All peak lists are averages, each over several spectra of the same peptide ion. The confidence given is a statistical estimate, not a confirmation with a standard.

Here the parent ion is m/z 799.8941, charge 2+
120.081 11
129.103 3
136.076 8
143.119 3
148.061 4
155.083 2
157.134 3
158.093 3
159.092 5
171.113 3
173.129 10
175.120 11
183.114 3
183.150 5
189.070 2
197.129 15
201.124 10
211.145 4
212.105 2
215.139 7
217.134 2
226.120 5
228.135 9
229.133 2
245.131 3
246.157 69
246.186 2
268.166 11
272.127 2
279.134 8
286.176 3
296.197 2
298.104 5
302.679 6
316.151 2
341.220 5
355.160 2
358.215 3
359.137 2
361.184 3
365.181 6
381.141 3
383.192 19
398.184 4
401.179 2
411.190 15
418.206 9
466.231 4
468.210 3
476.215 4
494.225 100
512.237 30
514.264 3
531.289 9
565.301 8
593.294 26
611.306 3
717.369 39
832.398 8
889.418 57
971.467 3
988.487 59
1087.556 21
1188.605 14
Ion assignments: 175.120 is y1; 246.157 is y2; 361.184 is y3; 418.206 is y4; 531.289 is y5; 717.369 is y6; 832.398 is y7; 889.418 is y8; 988.487 is y9; 1087.556 is y10; 1188.605 is y11; 298.104 is b3; 411.190 is b4; 512.237 is b5; 611.306 is b6; 158.093 is y1-NH3; 229.133 is y2-NH3; 401.179 is y4-NH3; 514.264 is y5-NH3; 971.467 is y9-NH3; 494.225 is b5-H2O; 593.294 is b6-H2O; 383.192 is a4; 143.119 is internal LG-CO; 171.113 is internal LG; 173.129 is internal TV-CO; 183.114 is internal TV-H2O; 197.129 is internal LT-H2O; 201.124 is internal TV; 215.139 is internal LT; 268.166 is internal ALT-H2O; 272.127 is internal VGD; 286.176 is internal ALT; 359.137 is internal GDW; 159.092 is Imm-W
Top candidate: E[-18.0106]DALTVVGDWLGDAR
Certainty: very high, 99%
Lower-ranked matches: none in contention
PTMs: cyclisation to pyroglutamate on E1
Chemical formula: C70H107N19O24
Calculated monoisotopic mass: 1597.7736 Da
Bond coverage: 12 of 14
Protein match: Fe(3+) dicitrate transport protein FecA (fecA, P13036)
Residues: 112-126

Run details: The sample analysed here came from Escherichia coli. For these spectra the fragmentation method was HCD.